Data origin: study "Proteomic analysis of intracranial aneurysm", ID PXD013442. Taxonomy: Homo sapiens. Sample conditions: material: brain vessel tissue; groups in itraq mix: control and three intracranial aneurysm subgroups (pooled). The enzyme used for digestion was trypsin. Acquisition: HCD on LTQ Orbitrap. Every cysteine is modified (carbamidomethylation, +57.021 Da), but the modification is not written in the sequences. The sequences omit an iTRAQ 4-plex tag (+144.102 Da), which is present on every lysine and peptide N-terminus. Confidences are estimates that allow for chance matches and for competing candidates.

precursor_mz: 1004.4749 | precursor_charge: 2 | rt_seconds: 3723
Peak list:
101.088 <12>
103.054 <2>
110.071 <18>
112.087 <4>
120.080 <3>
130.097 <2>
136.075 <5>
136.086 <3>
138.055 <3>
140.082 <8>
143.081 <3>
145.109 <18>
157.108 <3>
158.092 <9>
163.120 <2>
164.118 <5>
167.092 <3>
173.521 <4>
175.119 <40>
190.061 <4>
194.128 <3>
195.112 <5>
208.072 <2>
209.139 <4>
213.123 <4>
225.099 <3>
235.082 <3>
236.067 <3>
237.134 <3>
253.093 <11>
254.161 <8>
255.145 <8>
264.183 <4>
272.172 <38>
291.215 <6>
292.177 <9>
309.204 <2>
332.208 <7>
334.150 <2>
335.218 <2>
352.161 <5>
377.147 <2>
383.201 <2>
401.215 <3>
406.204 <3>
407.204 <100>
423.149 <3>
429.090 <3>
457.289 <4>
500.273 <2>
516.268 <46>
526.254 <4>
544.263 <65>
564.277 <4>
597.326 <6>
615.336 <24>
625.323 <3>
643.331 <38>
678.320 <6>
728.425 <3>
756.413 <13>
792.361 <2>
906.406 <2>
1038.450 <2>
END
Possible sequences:
- FDHVITNMNNNYEPR: 99%
Modified residues: only the fixed ones | Molecular formula: C84[13C]3H130N25[15N]O27S | Monoisotopic mass: 2006.9390 Da | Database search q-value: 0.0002 | From protein: Complement C1q subcomponent subunit B (C1QB, P02746) | Position in protein: 142-156 | Observed mass: 2006.935 Da | Order taken from the database: T6-M8
Peak annotations:
H immonium	110.071
R-NH3 immonium	112.087
F immonium	120.080
Y immonium	136.075
intact tag	145.109
y1-H2O	157.108
y1-NH3	158.092
y1	175.119
internal HV-CO	209.139
internal DH-CO	225.099
internal HV	237.134
internal DH	253.093
y2-H2O	254.161
y2-NH3	255.145
a1	264.183
y2	272.172
b1	292.177
internal DHV	352.161
y3-H2O	383.201
y3	401.215
b2	407.204
a3	516.268
b3-H2O	526.254
b3	544.263
y4	564.277
a4	615.336
b4-H2O	625.323
b4	643.331
y5	678.320
a5	728.425
b5	756.413
y6	792.361
y7	906.406